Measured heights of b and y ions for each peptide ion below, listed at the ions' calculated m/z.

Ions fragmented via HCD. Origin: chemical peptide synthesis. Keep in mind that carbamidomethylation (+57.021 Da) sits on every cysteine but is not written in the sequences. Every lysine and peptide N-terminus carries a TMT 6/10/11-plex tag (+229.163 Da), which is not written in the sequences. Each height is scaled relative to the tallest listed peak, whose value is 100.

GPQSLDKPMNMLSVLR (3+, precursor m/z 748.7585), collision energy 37
175.12	50	y1
287.19	24	b1
288.20	8	y2
387.27	3	y3
474.30	8	y4
512.30	11	b3
587.39	5	y5
592.86	53	b7²⁺
599.34	13	b4
641.38	3	b8²⁺
706.90	11	b9²⁺
709.41	100	y10²⁺
712.42	8	b5
718.43	8	y6
763.92	26	b10²⁺
766.93	5	y11²⁺
823.47	5	y12²⁺
827.45	79	b6
829.44	26	b11²⁺
832.47	11	y7
866.99	5	y13²⁺
885.99	13	b12²⁺
929.50	24	b13²⁺
931.02	5	y14²⁺
963.51	5	y8
979.04	8	b14²⁺
979.54	21	y15²⁺
1035.58	21	b15²⁺
1060.56	42	y9
1417.82	5	y10

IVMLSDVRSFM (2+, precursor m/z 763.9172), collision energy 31
297.13	2	y2
343.25	23	b1
442.32	14	b2
540.26	2	y4
572.34	12	b8²⁺
573.36	10	b3
615.86	4	b9²⁺
639.33	100	y5
686.45	8	b4
689.39	5	b10²⁺
754.36	1	y6
773.48	4	b5
841.39	4	y7
888.51	58	b6
954.47	4	y8
987.57	2	b7
1085.51	7	y9
1184.58	11	y10

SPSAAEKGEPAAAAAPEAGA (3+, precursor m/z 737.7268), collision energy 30
147.08	2	y2
218.11	4	y3
317.20	3	b1
444.21	33	y5
515.25	4	y6
565.33	5	b7²⁺
593.85	1	b8²⁺
658.37	29	b9²⁺
742.41	9	b11²⁺
777.93	15	b12²⁺
813.45	25	b13²⁺
848.97	50	b14²⁺
884.49	100	b15²⁺
997.53	6	b17²⁺
1315.73	1	b9

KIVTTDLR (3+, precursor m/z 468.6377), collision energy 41
175.12	35	y1
288.20	100	y2
294.22	13	b1²⁺
350.76	14	b2²⁺
400.29	13	b3²⁺
403.23	1	y3
450.82	7	b4²⁺
501.34	4	b5²⁺
504.28	1	y4
558.86	27	b6²⁺
587.43	3	b1
605.33	3	y5
700.51	1	b2
704.39	3	y6
817.48	3	y7

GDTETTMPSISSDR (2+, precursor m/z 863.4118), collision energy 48
175.12	100	y1
287.19	15	b1
290.15	7	y2
377.18	6	y3
402.22	73	b2
464.21	9	y4
503.27	23	b3
577.29	5	y5
632.31	42	b4
664.33	2	y6
733.36	27	b5
761.38	11	y7
834.40	22	b6
892.42	4	y8
965.44	5	b7
993.47	2	y9
1094.51	2	y10
1324.60	3	y12

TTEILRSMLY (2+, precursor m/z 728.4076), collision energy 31
295.17	14	y2
331.22	27	b1
432.27	9	b2
472.29	31	b6²⁺
515.81	10	b7²⁺
561.31	38	b3
581.33	47	b8²⁺
637.87	100	b9²⁺
669.34	10	y5
674.39	52	b4
782.42	15	y6
787.48	31	b5
895.51	36	y7
1024.55	13	y8
1125.60	59	y9

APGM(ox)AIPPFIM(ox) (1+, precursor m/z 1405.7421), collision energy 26
301.21	4	b1
602.32	4	b4
620.31	73	y5
673.35	11	b5
733.40	2	y6
786.44	100	b6
883.49	4	b7
1105.54	12	y10
1127.61	5	b9
1240.70	14	b10

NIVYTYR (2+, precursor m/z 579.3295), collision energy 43
175.12	87	y1
338.18	15	y2
344.21	73	b1
439.23	7	y3
457.30	100	b2
556.37	95	b3
602.29	14	y4
701.36	13	y5
719.43	35	b4
814.45	11	y6
820.48	10	b5

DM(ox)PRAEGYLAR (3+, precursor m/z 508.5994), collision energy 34
175.12	90	y1
345.20	100	b1
473.24	10	b6²⁺
492.23	30	b2
501.75	10	b7²⁺
516.78	40	y9²⁺
579.32	50	y5
583.28	20	b8²⁺
590.30	30	y10²⁺
639.82	20	b9²⁺
675.34	20	b10²⁺
708.37	20	y6
779.40	20	y7

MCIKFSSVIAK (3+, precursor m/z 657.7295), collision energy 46
330.24	16	y4²⁺
361.21	48	b1
376.28	100	y1
447.31	67	y2
496.30	23	b4²⁺
521.24	87	b2
560.40	41	y3
569.83	15	b5²⁺
613.35	34	b6²⁺
634.33	33	b3
656.86	48	b7²⁺
659.47	9	y4
669.43	3	y8²⁺
706.40	12	b8²⁺
746.50	16	y5
833.53	22	y6
980.60	16	y7
991.58	7	b4
1225.68	8	b6
1312.72	6	b7

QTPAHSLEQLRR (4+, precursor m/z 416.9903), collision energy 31
175.12	23	y1
272.17	1	y6³⁺
286.68	8	y4²⁺
331.22	1	y2
346.86	39	y8³⁺
351.21	4	y5²⁺
358.23	21	b1
370.54	1	y9³⁺
382.72	8	b5²⁺
402.89	6	y10³⁺
407.75	16	y6²⁺
426.23	7	b6²⁺
436.58	1	y11³⁺
451.26	100	y7²⁺
459.28	67	b2
482.77	1	b7²⁺
497.61	3	b11³⁺
519.79	63	y8²⁺
547.30	5	b8²⁺
555.31	31	y9²⁺
556.33	6	b3
572.36	2	y4
603.84	20	y10²⁺
627.37	47	b4
654.36	4	y11²⁺
701.41	2	y5
814.49	1	y6
901.52	2	y7